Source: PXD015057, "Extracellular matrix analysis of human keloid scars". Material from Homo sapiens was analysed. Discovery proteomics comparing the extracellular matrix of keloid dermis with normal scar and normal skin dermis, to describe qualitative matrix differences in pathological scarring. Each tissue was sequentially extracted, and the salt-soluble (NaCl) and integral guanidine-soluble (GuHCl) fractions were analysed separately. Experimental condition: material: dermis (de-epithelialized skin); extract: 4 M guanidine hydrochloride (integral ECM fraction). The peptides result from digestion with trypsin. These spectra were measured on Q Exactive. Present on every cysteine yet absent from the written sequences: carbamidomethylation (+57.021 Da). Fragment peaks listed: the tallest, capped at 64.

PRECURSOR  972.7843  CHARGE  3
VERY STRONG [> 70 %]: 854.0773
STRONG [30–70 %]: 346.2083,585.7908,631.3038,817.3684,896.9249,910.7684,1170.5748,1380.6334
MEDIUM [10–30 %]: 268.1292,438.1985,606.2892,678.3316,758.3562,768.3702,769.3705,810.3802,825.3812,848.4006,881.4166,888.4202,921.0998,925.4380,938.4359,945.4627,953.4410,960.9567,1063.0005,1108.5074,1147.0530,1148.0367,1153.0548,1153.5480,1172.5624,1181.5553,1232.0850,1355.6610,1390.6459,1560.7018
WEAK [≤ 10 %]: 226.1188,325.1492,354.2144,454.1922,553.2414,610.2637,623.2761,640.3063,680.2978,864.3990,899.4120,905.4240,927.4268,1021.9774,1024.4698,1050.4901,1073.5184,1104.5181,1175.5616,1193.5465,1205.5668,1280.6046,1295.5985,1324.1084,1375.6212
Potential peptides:
1. GEP[Oxidation]GPP[Oxidation]GPAGFAGPPGADGQPGAKGEP[Oxidation]GDAGAK, moderate
Fragment ions:
346.2083 → y4+
631.3038 → y7+
817.3684 → y9+
945.4627 → y10+
1073.5184 → y12+
1170.5748 → y13+
585.7908 → y13++
1355.6610 → y15+
678.3316 → y15++
848.4006 → y19++
896.9249 → y20++
925.4380 → y21++
960.9567 → y22++
1063.0005 → y24++
1147.0530 → y26++
1175.5616 → y27++
1232.0850 → y28++
1280.6046 → y29++
910.7684 → y31+++
454.1922 → b5+
1375.6212 → b16+
1050.4901 → b24++
1153.5480 → y13-NH3+
888.4202 → y20-NH3++
226.1188 → internal-QP
268.1292 → internal-P[Oxidation]GP
325.1492 → internal-GPP[Oxidation]G
354.2144 → internal-PGAK
438.1985 → internal-P[Oxidation]GPP[Oxidation]G